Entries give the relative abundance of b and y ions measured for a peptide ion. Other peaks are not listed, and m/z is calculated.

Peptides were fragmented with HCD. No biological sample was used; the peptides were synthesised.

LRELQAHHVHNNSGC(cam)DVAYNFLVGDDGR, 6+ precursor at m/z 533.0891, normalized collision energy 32
175.119	53	y1
232.140	332	y2
260.112	16	y5++
309.646	34	y6++
347.167	280	y3
399.235	8	b3
424.741	26	b7++
445.906	37	b11+++
462.194	86	y4
483.920	112	b12+++
493.270	65	b8++
512.931	81	b13+++
519.216	822	y5
531.938	163	b14+++
542.804	43	b9++
585.281	69	b15+++
611.334	93	b10++
618.284	685	y6
623.624	999	b16+++
656.647	190	b17+++
663.328	14	y12++
668.355	51	b11++
680.326	154	b18+++
711.415	21	b6
725.377	63	b12++
731.368	155	y7
768.893	17	b13++
772.694	19	b20+++
797.403	52	b14++
848.474	48	b7
878.437	71	y8
934.932	157	b16++
984.466	30	b17++
992.480	38	y9
1019.985	103	b18++
1084.601	20	b9
1158.538	12	b20++

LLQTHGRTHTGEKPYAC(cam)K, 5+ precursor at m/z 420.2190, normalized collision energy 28
147.113	68	y1
227.175	96	b2
307.143	105	y2
319.652	502	y5++
378.181	154	y3
383.699	25	y6++
476.731	60	y8++
483.242	17	y12+++
502.249	249	y13+++
527.255	97	y9++
541.244	185	y4
547.935	400	y14+++
581.618	999	y15+++
624.304	195	y16+++
638.297	345	y5
752.870	63	y13++

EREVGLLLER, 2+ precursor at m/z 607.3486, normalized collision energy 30
175.119	454	y1
286.145	103	b5++
286.151	103	b2
304.162	58	y2
399.229	10	b7++
415.194	41	b3
417.246	50	y3
514.262	22	b4
530.330	110	y4
542.827	999	y9++
571.283	13	b5
643.414	49	y5
684.367	103	b6
700.435	269	y6
797.452	177	b7
799.504	153	y7
910.536	172	b8
928.546	279	y8
1039.578	331	b9

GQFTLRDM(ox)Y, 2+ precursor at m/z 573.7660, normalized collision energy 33
182.081	277	y1
186.087	822	b2
329.117	33	y2
333.156	71	b3
703.389	30	b6
713.329	334	y5
814.376	645	y6
818.416	49	b7
961.445	999	y7
965.451	44	b8

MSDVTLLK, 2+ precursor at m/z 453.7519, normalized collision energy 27
147.113	59	y1
219.080	130	b2
260.197	68	y2
334.107	43	b3
373.281	46	y3
388.232	3	y7++
433.175	10	b4
474.329	102	y4
534.223	7	b5
573.397	127	y5
647.307	2	b6
688.424	398	y6
775.456	999	y7

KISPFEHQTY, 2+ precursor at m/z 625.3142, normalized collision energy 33
182.081	479	y1
242.186	370	b2
283.129	404	y2
329.218	356	b3
411.187	117	y3
420.224	295	b7++
426.271	20	b4
461.209	305	y7++
484.253	458	b8++
504.725	36	y8++
534.777	264	b9++
548.246	687	y4
573.340	28	b5
677.289	182	y5
702.382	231	b6
824.357	118	y6
839.441	755	b7
921.410	695	y7
967.500	161	b8
1008.442	999	y8
1121.526	202	y9

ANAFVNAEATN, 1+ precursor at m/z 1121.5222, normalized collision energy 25
133.061	29	y1
186.087	205	b2
234.108	87	y2
257.124	318	b3
305.146	106	y3
404.193	562	b4
434.188	113	y4
503.261	762	b5
505.225	123	y5
617.304	391	b6
619.268	549	y6
688.341	999	b7
718.337	308	y7
817.384	753	b8
865.405	88	y8
888.421	623	b9
936.442	57	y9
989.469	461	b10

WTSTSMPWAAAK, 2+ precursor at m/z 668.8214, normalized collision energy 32
147.113	117	y1
218.150	133	y2
288.134	249	b2
289.187	182	y3
322.182	26	y6++
360.224	239	y4
546.303	58	y5
643.356	999	y6
694.286	12	b6
774.397	172	y7
861.429	256	y8
962.476	182	y9
1049.508	695	y10
1150.556	278	y11

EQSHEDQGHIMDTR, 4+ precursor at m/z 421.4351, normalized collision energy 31
175.119	72	y1
276.167	999	y2
306.125	35	b5++
318.163	10	y5++
386.692	60	y6++
391.194	168	y3
415.203	53	y7++
446.867	102	y11+++
475.877	150	y12+++
479.232	29	y8++
522.234	416	y4
536.746	41	y9++
601.267	64	y10++
635.318	280	y5
669.796	13	y11++
772.377	28	y6
829.398	33	y7